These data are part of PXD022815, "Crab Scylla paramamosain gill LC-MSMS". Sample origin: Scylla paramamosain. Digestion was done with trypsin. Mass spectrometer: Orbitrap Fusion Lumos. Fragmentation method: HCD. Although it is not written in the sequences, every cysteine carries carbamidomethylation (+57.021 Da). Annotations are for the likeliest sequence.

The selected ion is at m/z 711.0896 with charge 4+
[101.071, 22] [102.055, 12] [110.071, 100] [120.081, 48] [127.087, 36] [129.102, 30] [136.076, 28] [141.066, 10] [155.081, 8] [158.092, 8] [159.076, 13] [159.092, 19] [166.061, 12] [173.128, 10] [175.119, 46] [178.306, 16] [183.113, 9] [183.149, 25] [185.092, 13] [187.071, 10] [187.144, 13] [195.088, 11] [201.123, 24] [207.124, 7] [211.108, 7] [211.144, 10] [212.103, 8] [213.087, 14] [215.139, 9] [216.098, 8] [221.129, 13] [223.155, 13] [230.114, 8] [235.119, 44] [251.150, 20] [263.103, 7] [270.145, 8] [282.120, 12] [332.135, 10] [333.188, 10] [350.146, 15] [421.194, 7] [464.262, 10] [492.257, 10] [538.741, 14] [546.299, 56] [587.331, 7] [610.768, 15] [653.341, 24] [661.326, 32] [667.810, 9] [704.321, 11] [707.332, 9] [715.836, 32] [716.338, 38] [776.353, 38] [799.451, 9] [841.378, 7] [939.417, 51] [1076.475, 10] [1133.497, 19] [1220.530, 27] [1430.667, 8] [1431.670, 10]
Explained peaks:
- y1, 175.119
- y3, 333.188
- y6, 546.299
- y7, 661.326
- y8, 776.353
- y9, 939.417
- y10, 1076.475
- y10²⁺, 538.741
- y11, 1133.497
- y12, 1220.530
- y12²⁺, 610.768
- y14, 1430.667
- y14²⁺, 715.836
- b2, 213.087
- b3, 350.146
- y1-NH3, 158.092
- b3-H2O, 332.135
- a2, 185.092
- internal SA-H2O, 141.066
- internal SA, 159.076
- internal LS-CO, 173.128
- internal LS-H2O, 183.113
- internal PL-CO, 183.149
- internal GH, 195.088
- internal LS, 201.123
- internal PH-CO, 207.124
- internal PL, 211.144
- internal QT-H2O, 212.103
- internal SQ, 216.098
- internal HL-CO, 223.155
- internal QT, 230.114
- internal PH, 235.119
- internal HL, 251.150
- internal FD, 263.103
- internal SGH, 282.120
- internal PLSGH, 492.257
- imm Q, 101.071
- imm E, 102.055
- imm H, 110.071
- imm F, 120.081
- imm Y, 136.076
- y14²⁺ isotope, 716.338
- y14 isotope, 1431.670
Hits: {"DPHLKELSQTFDPLSGHYDDGGVSAR": 0.90}
Molecular formula: C123H185N35O43
Intensity explained: 77%
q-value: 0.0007
Observed mass: 2840.329 Da
Stretches of unproven order: D1-P2, L4-D12, P13-L14, G21-V23, S24-A25